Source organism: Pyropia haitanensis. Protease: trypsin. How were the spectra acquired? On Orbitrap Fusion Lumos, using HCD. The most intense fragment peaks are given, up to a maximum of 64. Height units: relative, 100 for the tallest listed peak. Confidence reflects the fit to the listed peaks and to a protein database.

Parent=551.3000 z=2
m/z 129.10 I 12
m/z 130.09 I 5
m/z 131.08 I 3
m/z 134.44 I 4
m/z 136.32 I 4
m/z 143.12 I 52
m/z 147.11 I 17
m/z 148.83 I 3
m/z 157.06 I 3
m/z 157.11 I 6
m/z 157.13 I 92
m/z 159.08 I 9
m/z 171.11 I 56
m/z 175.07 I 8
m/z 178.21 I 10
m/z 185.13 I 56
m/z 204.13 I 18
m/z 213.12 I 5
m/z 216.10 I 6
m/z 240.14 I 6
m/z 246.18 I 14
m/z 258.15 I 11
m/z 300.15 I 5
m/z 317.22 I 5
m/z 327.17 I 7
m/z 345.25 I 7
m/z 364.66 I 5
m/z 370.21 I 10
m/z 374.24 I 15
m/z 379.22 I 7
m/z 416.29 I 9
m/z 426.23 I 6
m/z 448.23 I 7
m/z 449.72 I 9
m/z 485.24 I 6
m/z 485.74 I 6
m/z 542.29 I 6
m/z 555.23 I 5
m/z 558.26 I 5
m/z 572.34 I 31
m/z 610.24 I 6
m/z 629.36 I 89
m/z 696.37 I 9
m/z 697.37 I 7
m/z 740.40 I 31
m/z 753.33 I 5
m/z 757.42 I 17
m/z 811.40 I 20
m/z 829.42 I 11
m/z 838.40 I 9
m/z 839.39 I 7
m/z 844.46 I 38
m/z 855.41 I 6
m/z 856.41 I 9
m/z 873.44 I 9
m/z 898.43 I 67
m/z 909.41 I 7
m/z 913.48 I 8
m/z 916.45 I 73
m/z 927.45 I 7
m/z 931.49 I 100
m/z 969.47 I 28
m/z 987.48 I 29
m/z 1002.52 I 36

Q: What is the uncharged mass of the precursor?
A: In daltons, 1100.585, from (m/z − 1.00728) × 2.

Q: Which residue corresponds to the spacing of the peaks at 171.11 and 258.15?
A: Observed difference: 87.04. Matching residue: serine (S). Residue mass: 87.03.

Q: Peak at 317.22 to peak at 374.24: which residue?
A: The step is 57.02; glycine (G) has residue mass 57.02 and matches it.

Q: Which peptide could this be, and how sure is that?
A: VASSQGPTGLGK
Probability: 0.99

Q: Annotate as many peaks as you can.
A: 931.49 y10 | 629.36 y7 | 171.11 b2 | 143.12 a2 | 844.46 y9 | 1002.52 y11 | 740.40 y8-NH3 | 572.34 y6 | 204.13 y2 | 147.11 y1 | 757.42 y8 | 374.24 y4 | 129.10 y1-H2O | 258.15 b3 | 370.21 y8-H2O²⁺ | 159.08 internal AS | 913.48 y10-H2O | 175.07 internal SS | 379.22 y8²⁺ | 240.14 b3-H2O | 542.29 prec-H2O²⁺ | 216.10 internal SQ | 426.23 internal PTGLG | 130.09 y1-NH3 | 317.22 y3 | 131.08 internal AS-CO

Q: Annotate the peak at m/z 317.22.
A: For m/z 317.22, the assignment is y3: the last 3 residues (LGK), charge 1+.